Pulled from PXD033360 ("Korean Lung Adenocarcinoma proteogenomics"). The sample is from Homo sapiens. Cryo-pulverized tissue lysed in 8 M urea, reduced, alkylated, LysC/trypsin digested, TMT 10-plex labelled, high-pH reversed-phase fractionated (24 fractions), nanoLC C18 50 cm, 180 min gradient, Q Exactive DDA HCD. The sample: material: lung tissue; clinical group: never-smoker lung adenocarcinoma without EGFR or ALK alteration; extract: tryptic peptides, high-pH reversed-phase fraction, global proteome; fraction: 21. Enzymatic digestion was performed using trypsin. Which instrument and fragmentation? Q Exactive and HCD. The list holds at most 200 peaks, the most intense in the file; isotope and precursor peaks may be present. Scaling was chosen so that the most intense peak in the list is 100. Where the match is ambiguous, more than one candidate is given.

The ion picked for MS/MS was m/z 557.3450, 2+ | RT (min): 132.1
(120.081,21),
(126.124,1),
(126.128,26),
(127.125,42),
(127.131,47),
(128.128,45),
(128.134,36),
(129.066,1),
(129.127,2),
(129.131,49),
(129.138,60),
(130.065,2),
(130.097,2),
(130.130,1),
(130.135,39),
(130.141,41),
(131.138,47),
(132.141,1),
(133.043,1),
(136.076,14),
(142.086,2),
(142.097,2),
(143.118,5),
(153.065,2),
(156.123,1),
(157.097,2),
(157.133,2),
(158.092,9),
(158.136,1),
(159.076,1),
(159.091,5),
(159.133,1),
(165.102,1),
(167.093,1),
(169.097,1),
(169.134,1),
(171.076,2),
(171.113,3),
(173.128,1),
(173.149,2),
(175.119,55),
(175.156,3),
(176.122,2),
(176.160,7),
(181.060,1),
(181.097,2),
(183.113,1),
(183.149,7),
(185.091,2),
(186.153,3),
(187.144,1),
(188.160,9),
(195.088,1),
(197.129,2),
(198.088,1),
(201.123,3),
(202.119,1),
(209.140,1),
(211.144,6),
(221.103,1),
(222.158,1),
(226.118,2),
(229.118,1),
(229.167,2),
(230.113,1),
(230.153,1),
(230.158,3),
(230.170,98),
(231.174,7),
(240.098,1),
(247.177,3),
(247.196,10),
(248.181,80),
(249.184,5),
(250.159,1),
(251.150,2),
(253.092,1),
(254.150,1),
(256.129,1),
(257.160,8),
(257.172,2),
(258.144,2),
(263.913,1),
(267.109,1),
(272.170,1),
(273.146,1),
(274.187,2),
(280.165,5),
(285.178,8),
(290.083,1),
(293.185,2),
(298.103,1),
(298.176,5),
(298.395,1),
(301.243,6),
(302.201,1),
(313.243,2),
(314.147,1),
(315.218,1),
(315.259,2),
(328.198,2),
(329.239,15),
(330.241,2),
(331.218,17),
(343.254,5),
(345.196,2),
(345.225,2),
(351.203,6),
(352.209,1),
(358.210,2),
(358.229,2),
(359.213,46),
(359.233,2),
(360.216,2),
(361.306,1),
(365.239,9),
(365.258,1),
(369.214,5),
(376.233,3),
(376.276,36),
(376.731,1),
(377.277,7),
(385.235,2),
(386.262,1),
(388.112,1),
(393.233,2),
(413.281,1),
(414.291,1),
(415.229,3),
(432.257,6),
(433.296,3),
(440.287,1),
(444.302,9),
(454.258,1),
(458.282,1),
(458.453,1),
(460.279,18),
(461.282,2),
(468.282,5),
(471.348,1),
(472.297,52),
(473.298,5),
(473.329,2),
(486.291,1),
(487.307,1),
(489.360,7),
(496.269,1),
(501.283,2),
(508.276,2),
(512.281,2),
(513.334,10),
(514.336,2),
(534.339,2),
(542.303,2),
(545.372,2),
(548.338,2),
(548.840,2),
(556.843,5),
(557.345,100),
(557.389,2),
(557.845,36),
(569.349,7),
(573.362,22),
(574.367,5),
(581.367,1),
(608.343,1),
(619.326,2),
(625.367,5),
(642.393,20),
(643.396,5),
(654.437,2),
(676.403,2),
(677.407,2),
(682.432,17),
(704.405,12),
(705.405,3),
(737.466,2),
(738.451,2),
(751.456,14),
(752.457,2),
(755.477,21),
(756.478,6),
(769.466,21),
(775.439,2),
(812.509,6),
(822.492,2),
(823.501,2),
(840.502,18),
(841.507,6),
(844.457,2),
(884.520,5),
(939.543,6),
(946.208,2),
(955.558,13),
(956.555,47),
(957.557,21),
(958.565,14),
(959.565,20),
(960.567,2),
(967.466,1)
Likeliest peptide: (tmt)-ELPLSAVR 0.99
Modifications: a TMT 6/10/11-plex tag on the N-terminus | Molecular formula: C47[13C]4H89N12[15N]O14 | Precursor mass error: -0.2 ppm | Backbone bonds with an ion: 7 of 7 | Source protein: Inactive tyrosine-protein kinase transmembrane receptor ROR1 (ROR1, Q01973) | Neutral mass: 1112.675 Da | Order taken from the database: none
What each peak is: 557.345 precursor++, 230.170 intact tag, 129.138 tag reporter, 175.119 y1+, 472.297 b2+, 129.131 tag reporter, 127.131 tag reporter, 131.138 tag reporter, 359.213 b1+, 128.128 tag reporter, 127.125 tag reporter, 130.141 tag reporter, 130.135 tag reporter, 128.134 tag reporter, 557.845 precursor++ isotope, 126.128 tag reporter, 755.477 y7+, 769.466 b5+, 642.393 y6+, 840.502 b6+, 331.218 a1+, 682.432 b4+, 751.456 b5-H2O+, 444.302 a2+, 158.092 y1-NH3+, 257.160 y2-NH3+, 569.349 b3+, 231.174 intact tag isotope, 812.509 a6+, 756.478 y7+ isotope, 841.507 b6+ isotope, 432.257 y4+, 473.298 b2+ isotope, 369.214 internal PLSA, 280.165 internal PLS-H2O, 625.367 y6-NH3+, 643.396 y6+ isotope, 468.282 internal PLSAV, 298.176 internal PLS, 415.229 y4-NH3+, 654.437 a4+, 548.338 precursor-H2O++, 176.122 y1+ isotope, 360.216 b1+ isotope, 737.466 y7-H2O+, 752.457 b5-H2O+ isotope, 738.451 y7-NH3+, 822.492 b6-H2O+, 258.144 internal SAV, 274.187 y2+, 823.501 b6-H2O+ isotope, 129.127 tag reporter, 345.225 y3+, 548.840 precursor-H2O++ isotope, 328.198 y3-NH3+, 126.124 tag reporter, 130.130 tag reporter, 132.141 tag reporter isotope